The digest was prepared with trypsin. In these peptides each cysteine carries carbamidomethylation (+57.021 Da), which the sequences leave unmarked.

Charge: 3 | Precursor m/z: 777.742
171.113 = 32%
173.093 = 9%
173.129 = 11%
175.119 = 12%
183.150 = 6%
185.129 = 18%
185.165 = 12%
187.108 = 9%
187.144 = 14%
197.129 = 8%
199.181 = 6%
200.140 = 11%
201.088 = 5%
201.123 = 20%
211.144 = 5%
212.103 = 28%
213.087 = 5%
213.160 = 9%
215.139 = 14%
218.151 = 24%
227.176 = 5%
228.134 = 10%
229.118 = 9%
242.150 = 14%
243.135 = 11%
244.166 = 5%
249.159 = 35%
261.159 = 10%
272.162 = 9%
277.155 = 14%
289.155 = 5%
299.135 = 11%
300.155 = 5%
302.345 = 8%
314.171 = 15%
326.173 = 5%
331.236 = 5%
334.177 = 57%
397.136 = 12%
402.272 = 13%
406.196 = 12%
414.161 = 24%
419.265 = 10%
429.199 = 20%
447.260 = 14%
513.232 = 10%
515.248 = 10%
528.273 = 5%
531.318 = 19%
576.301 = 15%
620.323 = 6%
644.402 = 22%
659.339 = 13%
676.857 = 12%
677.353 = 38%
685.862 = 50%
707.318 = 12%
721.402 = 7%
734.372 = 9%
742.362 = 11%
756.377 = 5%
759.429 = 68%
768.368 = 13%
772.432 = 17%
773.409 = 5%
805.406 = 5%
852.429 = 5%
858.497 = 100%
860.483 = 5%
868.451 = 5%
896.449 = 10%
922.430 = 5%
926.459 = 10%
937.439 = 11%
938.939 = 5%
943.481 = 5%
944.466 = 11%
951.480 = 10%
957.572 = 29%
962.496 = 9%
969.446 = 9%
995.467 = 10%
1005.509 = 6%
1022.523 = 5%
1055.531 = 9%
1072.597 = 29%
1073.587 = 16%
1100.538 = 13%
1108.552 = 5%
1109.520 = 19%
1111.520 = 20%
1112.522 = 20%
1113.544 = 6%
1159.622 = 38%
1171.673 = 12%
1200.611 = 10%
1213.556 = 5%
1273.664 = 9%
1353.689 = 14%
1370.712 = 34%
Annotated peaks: 858.497 [y8]; 759.429 [y7]; 334.177 [b3]; 685.862 [y13++]; 1159.622 [y11]; 677.353 [b6]; 249.159 [int. YI-CO]; 1370.712 [y13]; 171.113 [b2]; 1072.597 [y10]; 957.572 [y9]; 212.103 [int. NP]; 218.151 [y2]; 414.161 [int. PNSD]; 644.402 [y6]; 429.199 [int. DVVD]; 201.123 [y2-NH3]; 531.318 [y5]; 185.129 [int. AI]; 772.432 [b7-H2O]; 576.301 [b5]; 314.171 [int. DVV]; 447.260 [b4]; 215.139 [int. TL]; 1353.689 [y13-NH3]; 277.155 [int. YI]; 187.144 [int. TL-CO]; 402.272 [y4]; 659.339 [b6-H2O]; 676.857 [y13-H2O++]; 406.196 [int. YIE]; 299.135 [int. PNS]; 200.140 [y2-H2O]; 944.466 [b9-NH3]; 243.135 [int. IE]; 419.265 [a4]; 513.232 [int. PNSDV]; 1273.664 [y12]; 734.372 [y14-NH3++]; 229.118 [int. DI]; 272.162 [int. TLG]; 173.093 [int. EA-CO]; 197.129 [int. TL-H2O]; 331.236 [y3]; 943.481 [b9-H2O]; 201.088 [int. EA]
Best candidate: AVYIETLGNPNSDVVDIEAIAK
Confidence in the match: 0.50
Alternatives: AVYIETLGNPNSDVVDIEALAK 0.50
Precursor neutral mass: 2330.204 Da